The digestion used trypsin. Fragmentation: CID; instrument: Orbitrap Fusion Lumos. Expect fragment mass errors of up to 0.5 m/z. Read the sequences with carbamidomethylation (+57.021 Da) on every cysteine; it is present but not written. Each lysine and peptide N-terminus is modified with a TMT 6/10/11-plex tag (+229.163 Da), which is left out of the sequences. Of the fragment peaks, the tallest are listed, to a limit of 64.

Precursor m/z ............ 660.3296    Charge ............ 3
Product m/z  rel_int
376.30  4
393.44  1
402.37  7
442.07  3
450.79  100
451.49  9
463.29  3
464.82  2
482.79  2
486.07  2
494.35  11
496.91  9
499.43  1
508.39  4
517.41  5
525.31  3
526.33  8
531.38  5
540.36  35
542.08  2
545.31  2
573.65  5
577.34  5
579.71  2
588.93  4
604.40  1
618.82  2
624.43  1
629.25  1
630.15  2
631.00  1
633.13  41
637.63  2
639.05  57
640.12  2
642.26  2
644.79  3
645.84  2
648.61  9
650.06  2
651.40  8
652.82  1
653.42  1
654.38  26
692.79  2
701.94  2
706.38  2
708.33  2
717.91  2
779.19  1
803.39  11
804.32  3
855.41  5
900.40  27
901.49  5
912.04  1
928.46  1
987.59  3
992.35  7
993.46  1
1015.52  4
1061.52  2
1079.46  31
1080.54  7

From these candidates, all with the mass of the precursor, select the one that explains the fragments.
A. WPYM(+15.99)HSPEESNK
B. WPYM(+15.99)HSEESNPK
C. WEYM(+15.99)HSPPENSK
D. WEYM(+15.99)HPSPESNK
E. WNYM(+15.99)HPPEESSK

C fits best.

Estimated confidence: 0.99
Matched peaks: {"y1": 376.30, "y5 2+": 402.37, "y6 2+": 450.79, "y2": 463.29, "y7 2+": 494.35, "b5 2+": 496.91, "b6 2+": 540.36, "y3": 577.34, "b7 2+": 588.93, "prec-H2O 3+": 654.38, "b9-H2O 2+": 692.79, "y4": 706.38, "b3": 708.33, "y10 2+": 717.91, "y5": 803.39, "y5 isotope": 804.32, "b4": 855.41, "y6": 900.40, "y6 isotope": 901.49, "y7": 987.59, "b5": 992.35, "b5 isotope": 993.46, "b6": 1079.46, "b6 isotope": 1080.54}